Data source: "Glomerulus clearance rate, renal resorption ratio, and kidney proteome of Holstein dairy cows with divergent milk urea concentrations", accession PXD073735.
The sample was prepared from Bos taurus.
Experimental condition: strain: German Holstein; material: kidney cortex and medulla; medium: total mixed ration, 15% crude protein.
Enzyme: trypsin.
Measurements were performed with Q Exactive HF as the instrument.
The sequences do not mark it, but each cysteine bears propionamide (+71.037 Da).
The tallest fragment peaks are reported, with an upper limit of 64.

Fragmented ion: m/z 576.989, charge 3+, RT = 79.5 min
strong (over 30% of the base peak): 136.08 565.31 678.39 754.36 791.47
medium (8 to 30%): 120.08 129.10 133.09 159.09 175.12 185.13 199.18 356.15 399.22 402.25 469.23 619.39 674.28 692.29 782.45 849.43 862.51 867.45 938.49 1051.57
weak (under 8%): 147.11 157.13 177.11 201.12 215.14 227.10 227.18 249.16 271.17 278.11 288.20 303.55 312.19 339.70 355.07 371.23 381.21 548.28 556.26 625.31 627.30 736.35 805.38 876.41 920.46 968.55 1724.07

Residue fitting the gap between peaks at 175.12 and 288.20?
Gap: 113.08 | Match: leucine or isoleucine (L/I) | Residue mass: 113.08

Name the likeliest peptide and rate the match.
SPITPEELALIYNLR, very strong

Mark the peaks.
y1 +R 175.12 | y2 +L 288.20 | y3 +N 402.25 | y4 +Y 565.31 | y5 +I 678.39 | y5++ 339.70 | y6 +L 791.47 | y7 +A 862.51 | b4 399.22 | b6 +PE 625.31 | b7 +E 754.36 | b8 +L 867.45 | b9 +A 938.49 | b10 +L 1051.57 | y2-NH3 271.17 | y4-NH3 548.28 | b4-H2O 381.21 | b7-H2O 736.35 | b8-H2O 849.43 | b9-H2O 920.46 | a4 371.23 | int. LA-CO 157.13 | int. LA 185.13 | int. LI-CO 199.18 | int. IT 215.14 | int. PE 227.10 | int. LI 227.18 | int. YN 278.11 | int. PIT 312.19 | int. PEE 356.15 | int. PEEL 469.23 | imm(Y) 136.08